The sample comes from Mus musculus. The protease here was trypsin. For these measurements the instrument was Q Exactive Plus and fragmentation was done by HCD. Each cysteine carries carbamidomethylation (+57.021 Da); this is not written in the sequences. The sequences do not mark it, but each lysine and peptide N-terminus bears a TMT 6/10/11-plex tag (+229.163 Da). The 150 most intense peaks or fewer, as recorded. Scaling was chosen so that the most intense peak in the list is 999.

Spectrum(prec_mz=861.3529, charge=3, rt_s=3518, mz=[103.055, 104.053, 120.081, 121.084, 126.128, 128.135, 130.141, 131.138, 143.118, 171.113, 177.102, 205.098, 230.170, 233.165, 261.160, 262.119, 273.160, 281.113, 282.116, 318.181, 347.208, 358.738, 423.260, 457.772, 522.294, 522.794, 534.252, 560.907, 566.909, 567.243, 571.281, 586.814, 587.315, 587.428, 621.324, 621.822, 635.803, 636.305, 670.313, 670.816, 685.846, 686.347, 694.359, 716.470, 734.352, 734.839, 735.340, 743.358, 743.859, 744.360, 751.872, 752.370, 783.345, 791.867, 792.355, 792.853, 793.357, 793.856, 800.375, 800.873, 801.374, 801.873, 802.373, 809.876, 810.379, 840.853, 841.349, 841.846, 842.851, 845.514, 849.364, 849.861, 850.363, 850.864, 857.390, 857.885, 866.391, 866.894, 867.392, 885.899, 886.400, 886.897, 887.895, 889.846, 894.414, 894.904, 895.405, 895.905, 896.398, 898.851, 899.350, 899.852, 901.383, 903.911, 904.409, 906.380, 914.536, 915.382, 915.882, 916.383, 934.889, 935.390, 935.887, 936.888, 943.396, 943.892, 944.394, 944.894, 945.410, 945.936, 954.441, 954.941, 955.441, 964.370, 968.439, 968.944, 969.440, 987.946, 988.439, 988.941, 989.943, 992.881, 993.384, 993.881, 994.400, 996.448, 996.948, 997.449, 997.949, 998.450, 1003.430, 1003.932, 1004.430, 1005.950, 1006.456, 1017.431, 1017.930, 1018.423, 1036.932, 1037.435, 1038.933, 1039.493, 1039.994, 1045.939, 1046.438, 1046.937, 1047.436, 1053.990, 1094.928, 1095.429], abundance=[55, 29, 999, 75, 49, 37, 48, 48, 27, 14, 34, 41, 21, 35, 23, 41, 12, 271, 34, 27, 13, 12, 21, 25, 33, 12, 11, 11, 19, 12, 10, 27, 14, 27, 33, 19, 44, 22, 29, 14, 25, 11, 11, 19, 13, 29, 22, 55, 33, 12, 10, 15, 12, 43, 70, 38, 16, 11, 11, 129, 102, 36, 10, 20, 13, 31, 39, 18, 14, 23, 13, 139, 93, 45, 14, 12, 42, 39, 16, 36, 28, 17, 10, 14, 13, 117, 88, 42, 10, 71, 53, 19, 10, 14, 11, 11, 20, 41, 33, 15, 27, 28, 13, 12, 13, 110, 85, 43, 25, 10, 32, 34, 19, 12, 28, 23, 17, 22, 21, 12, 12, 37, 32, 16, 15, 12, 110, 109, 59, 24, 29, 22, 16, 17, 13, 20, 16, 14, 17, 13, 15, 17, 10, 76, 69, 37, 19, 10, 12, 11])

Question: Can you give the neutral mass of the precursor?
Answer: 2581.037 Da, calculated as (m/z − 1.00728) × 3.

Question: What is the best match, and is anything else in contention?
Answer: KEES[+79.9663]EES[+79.9663]EDDMGFGLFD
Estimated probability: 0.99

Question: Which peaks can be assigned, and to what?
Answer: 104.05 immonium M, 120.08 immonium F, 121.08 immonium F isotope, 126.13 reporter ion, 128.14 reporter ion, 130.14 reporter ion, 131.14 reporter ion, 143.12 GL-CO internal, 171.11 GL internal, 177.10 GF-CO internal, 205.10 GF internal, 230.17 whole tag, 233.17 LF-CO internal, 261.16 LF internal, 262.12 GFG internal, 281.11 y2+, 282.12 y2+ isotope, 318.18 FGL internal, 358.74 b2++, 423.26 b3++, 457.77 b4-H3PO4++, 522.29 b5-H3PO4++, 522.79 b5-H3PO4++ isotope, 571.28 b5++, 586.81 b6-H3PO4++, 587.32 b6-H3PO4++ isotope, 587.43 b1+, 635.80 b6++, 636.31 b6++ isotope, 670.31 b7-H3PO4++, 670.82 b7-H3PO4++ isotope, 716.47 b2+, 734.84 b8-H3PO4++, 735.34 b8-H3PO4++ isotope, 792.36 b9-H3PO4++, 792.85 b9-H3PO4++ isotope, 793.36 b9-H3PO4++ 2nd isotope, 793.86 b9-H3PO4++ 3rd isotope, 845.51 b3+, 849.86 b10-H3PO4++, 850.36 b10-H3PO4++ isotope, 850.86 b10-H3PO4++ 2nd isotope, 889.85 b10-H2O++, 898.85 b10++, 899.35 b10++ isotope, 899.85 b10++ 2nd isotope, 901.38 y8+, 914.54 b4-H3PO4+, 915.38 b11-H3PO4++, 915.88 b11-H3PO4++ isotope, 916.38 b11-H3PO4++ 2nd isotope, 943.89 b12-H3PO4++, 944.39 b12-H3PO4++ isotope, 944.89 b12-H3PO4++ 2nd isotope, 964.37 b11++, 992.88 b12++, 993.38 b12++ isotope, 993.88 b12++ 2nd isotope, 1017.43 b13-H3PO4++, 1017.93 b13-H3PO4++ isotope, 1018.42 b13-H3PO4++ 2nd isotope, 1045.94 b14-H3PO4++, 1046.44 b14-H3PO4++ isotope, 1046.94 b14-H3PO4++ 2nd isotope, 1047.44 b14-H3PO4++ 3rd isotope, 1094.93 b14++, 1095.43 b14++ isotope